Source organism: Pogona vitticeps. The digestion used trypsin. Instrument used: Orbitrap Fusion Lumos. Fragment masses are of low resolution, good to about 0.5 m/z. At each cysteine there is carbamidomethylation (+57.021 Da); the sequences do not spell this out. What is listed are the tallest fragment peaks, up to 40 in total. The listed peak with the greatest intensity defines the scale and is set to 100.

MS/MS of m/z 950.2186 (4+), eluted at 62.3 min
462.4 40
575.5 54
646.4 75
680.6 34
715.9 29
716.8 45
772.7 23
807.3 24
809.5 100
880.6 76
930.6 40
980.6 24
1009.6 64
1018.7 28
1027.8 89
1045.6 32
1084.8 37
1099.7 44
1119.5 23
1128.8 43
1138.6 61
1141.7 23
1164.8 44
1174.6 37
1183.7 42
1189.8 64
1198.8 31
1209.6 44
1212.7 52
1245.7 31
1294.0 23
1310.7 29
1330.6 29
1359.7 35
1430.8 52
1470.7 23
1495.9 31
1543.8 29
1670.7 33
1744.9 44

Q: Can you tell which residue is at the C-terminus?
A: That is arginine (R).

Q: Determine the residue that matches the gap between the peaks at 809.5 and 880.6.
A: They sit 71.1 apart, and that matches alanine (A) (residue mass 71.0).

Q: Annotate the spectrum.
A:
y_7+ 809.5
y_19++ 1027.8
y_8+ 880.6
y_6+ 646.4
y_9+ 1009.6
y_10+ 1138.6
y_5+ 575.5
b_11+ 1212.7
b_13+ 1430.8
b_10+ 1099.7
y_11+ 1209.6
b_16+ 1744.9
b_22++ 1164.8
y_4+ 462.4
b_26+++ 930.6
y_20++ 1084.8
b_12+ 1359.7
b_12++ 680.6
y_15+ 1670.7
b_13++ 715.9
b_25++ 1330.6
b_14+ 1543.8
y_12+ 1310.7
y_19-H2O++ 1018.7
y_13+ 1470.7
y_21-H2O++ or y_21-NH3++ 1119.5
y_24++ 1294.0
b_14++ 772.7
y_31+++ 1141.7

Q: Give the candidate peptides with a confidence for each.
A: TMGSLNERPIIFALSNPTGKAECTAEEAYALTEGR
ID confidence: confident, 99%

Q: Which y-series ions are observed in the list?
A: y4, y5, y6, y7, y8, y9, y10, y11, y12, y13, y15, y19, y20, y24 and y31.

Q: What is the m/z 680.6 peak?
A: For m/z 680.6, the assignment is b_12++: the first 12 residues (TMGSLNERPIIF), charge 2+.

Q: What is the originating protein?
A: Malic enzyme (ME2, A0A6J0V1B4), residues 406 to 440.

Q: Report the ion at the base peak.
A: Identity of m/z 809.5: y_7+ - the last 7 residues (YALTEGR), charge 1+.